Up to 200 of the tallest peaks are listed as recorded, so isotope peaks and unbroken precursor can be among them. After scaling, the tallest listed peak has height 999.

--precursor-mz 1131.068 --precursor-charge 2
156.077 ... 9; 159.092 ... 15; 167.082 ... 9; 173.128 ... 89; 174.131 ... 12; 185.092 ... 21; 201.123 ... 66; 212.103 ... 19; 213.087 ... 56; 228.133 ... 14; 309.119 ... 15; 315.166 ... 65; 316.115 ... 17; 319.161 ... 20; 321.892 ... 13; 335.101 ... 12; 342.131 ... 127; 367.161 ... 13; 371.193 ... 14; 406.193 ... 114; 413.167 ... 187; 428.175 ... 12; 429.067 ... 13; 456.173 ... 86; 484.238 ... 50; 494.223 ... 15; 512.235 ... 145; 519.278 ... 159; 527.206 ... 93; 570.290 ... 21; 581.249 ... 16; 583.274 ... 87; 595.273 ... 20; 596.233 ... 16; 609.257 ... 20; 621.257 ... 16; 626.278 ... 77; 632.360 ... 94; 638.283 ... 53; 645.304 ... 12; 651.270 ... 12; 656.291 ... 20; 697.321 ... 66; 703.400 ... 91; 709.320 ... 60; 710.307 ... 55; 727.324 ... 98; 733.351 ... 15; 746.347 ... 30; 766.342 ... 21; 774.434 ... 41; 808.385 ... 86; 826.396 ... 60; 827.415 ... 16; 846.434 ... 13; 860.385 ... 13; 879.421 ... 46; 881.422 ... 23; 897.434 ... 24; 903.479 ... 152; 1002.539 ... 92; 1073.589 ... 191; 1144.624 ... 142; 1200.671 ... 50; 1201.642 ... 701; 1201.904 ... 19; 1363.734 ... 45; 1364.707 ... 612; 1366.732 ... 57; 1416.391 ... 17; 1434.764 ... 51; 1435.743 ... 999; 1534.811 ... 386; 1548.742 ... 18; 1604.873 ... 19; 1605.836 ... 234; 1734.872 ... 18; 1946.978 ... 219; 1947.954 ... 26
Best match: SINPDEAVAYGAAVQ[+0.9840]AAILSGDK
Assignment confidence: firm, 99%
Modified residues: deamidation on Q15; Theoretical neutral mass: 2260.1223 Da; Intensity explained: 85%; Backbone bonds with an ion: 18 of 22; Source protein: Heat shock cognate 71 kDa protein (HSPA8, P11142); Measured neutral mass: 2260.121 Da
Matched peaks:
y15	1435.743
y13	1201.642
y14	1364.707
y16	1534.811
y17	1605.836
y20	1946.978
y11	1073.589
int PDEA	413.167
y5	519.278
y9	903.479
int PDEAV	512.235
y12	1144.624
int PDE	342.131
y4	406.193
b7	727.324
y6	632.360
y10	1002.539
y7	703.400
a2	173.128
int PDEAVA	583.274
b8-H2O	808.385
int NPDE	456.173
b2	201.123
b3	315.166
b8	826.396
b7-H2O	709.320
int PD	213.087
b7-NH3	710.307
b6-H2O	638.283
b9-H2O	879.421
y8	774.434
b9	897.434
int PD-CO	185.092
b6	656.291
y3	319.161
int NP	212.103
y18	1734.872
int DEA	316.115
int EAVA	371.193
int IN	228.133
a2 M+1	174.131

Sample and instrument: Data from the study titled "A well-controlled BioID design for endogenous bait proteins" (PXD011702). The specimen is from Homo sapiens. HCT116 cells, doxorubicin 1 µM and biotin 50 µM for 24 h, RIPA lysis, streptavidin bead enrichment of biotinylated proteins, on-bead trypsin digestion, label-free LC-MS/MS on Q Exactive (HCD). Conditions of this sample: strain: HCT116; material: cells; treatment: doxorubicin and biotin; dose: doxorubicin 1 µM; biotin 50 µM; time: 24 h; medium: McCoy's 5A with dialyzed FBS; extract: streptavidin enrichment of biotinylated proteins. Enzymatic digestion was performed using trypsin. Mass spectrometer: Q Exactive. Fragments with a clear isotope pattern were recalculated as singly charged ions.